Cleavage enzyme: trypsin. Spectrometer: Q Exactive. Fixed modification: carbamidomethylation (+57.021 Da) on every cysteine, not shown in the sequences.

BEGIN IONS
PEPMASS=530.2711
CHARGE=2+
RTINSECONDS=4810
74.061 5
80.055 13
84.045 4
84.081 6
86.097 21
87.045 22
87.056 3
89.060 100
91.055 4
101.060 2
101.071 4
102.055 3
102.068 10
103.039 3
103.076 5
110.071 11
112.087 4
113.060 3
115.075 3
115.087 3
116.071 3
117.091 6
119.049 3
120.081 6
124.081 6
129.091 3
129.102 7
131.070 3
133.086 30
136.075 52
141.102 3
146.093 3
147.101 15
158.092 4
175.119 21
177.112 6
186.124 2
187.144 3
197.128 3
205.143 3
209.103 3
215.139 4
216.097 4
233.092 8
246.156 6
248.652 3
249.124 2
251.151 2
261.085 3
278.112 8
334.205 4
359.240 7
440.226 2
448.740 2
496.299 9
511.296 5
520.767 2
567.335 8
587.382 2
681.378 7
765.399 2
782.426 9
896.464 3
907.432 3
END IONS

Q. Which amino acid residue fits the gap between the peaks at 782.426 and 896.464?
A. The difference is 114.038, which corresponds to asparagine (N), residue mass 114.043.

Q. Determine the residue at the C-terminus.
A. Arginine (R)

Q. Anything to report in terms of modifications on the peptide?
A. No.

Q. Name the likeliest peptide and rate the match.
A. YNTNAHLAR (0.99)

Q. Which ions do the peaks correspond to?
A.
175.119  y1
246.156  y2
359.240  y3
496.299  y4
248.652  y4²⁺
567.335  y5
681.378  y6
782.426  y7
896.464  y8
448.740  y8²⁺
278.112  b2
158.092  y1-NH3
765.399  y7-NH3
440.226  y8-NH3²⁺
261.085  b2-NH3
74.061  imm. T
86.097  imm. L/I
87.056  imm. N
110.071  imm. H
112.087  imm. R-NH3
136.075  imm. Y

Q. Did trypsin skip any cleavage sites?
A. Zero.

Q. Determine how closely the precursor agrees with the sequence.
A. Theory gives m/z 530.2701; the error is then +1.8 ppm.

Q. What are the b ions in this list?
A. b2.

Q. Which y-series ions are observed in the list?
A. y1, y2, y3, y4, y5, y6, y7 and y8.